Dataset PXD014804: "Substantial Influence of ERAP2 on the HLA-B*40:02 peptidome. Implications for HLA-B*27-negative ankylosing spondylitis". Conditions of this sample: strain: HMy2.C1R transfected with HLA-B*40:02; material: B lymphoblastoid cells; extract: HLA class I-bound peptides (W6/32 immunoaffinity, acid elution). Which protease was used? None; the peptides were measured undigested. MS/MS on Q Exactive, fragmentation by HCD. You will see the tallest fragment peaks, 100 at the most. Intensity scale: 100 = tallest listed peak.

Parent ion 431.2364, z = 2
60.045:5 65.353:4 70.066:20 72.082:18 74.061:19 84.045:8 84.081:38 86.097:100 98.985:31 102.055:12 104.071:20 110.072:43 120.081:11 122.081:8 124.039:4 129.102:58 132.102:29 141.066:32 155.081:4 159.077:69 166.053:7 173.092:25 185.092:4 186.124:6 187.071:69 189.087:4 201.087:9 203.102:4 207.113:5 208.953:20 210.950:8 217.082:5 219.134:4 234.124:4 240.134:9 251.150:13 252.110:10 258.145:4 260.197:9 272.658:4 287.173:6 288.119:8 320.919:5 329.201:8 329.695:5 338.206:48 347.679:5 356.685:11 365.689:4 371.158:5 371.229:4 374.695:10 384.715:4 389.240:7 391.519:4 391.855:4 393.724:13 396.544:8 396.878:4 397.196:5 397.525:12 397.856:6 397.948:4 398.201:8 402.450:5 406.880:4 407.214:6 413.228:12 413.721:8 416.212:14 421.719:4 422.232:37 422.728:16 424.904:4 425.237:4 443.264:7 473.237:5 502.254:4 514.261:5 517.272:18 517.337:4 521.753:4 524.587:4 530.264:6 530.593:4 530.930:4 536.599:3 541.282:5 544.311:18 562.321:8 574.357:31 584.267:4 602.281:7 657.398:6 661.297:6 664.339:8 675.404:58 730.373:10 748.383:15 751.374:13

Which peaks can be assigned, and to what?
74.06	imm. T
84.05	imm. E-H2O
84.08	imm. K-NH3
86.10	imm. L/I
102.06	imm. E
132.10	y1
159.08	a2
186.12	int. GK
187.07	b2
240.13	int. KE-H2O
258.15	int. KE
260.20	y2
287.17	int. TGK
288.12	b3
329.20	y6-H2O^2+
329.70	y6-NH3^2+
338.21	y6^2+
356.69	b7-H2O^2+
365.69	b7^2+
371.23	y3-H2O
389.24	y3
393.72	y7-H2O^2+
416.21	int. ETGK
422.23	prec-H2O^2+
422.73	prec-NH3^2+
443.26	int. GKEK
473.24	b5
517.34	y4
574.36	y5
584.27	b6-H2O
602.28	b6
657.40	y6-H2O
675.40	y6
730.37	b7

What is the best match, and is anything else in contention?
GETGKEKL (almost certain, 99%)

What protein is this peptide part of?
Small ribosomal subunit protein uS17 (RPS11, P62280), residues 26 to 33.

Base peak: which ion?
The identity of the m/z 86.097 peak is imm. L/I: the immonium ion of leucine or isoleucine.